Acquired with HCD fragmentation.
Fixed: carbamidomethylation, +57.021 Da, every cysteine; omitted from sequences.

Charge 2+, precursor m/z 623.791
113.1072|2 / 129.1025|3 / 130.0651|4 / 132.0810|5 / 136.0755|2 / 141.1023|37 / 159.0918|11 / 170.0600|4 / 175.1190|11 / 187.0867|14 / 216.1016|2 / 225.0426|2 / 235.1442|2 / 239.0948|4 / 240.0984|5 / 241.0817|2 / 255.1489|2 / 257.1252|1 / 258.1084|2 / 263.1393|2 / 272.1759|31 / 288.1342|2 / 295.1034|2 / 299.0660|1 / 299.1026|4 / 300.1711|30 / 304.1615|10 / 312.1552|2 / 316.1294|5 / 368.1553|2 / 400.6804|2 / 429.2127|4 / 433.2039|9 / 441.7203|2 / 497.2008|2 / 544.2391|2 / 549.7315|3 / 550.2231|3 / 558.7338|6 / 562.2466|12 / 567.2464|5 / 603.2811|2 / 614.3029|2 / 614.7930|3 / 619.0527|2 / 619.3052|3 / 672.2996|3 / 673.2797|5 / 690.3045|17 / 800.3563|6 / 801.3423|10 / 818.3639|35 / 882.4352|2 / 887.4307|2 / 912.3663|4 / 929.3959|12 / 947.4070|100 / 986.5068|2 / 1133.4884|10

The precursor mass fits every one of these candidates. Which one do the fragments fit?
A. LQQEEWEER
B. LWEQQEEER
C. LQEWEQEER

(B)
Compare the matched b and y ions: 5 for A, 11 for B and 6 for C.

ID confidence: firm
Fragment matches: {"159.09": "W immonium", "175.12": "y1", "240.10": "internal-EQ-H2O", "257.13": "internal-QQ", "258.11": "internal-EQ", "272.18": "a2", "288.13": "internal-WE-CO", "300.17": "b2", "304.16": "y2", "316.13": "internal-WE", "400.68": "y6-H2O++", "429.21": "b3", "433.20": "y3", "544.24": "y4-H2O", "558.73": "y8-NH3++", "562.25": "y4", "567.25": "y8++", "672.30": "y5-H2O", "673.28": "y5-NH3", "690.30": "y5", "800.36": "y6-H2O", "801.34": "y6-NH3", "818.36": "y6", "929.40": "y7-H2O", "947.41": "y7", "1133.49": "y8"}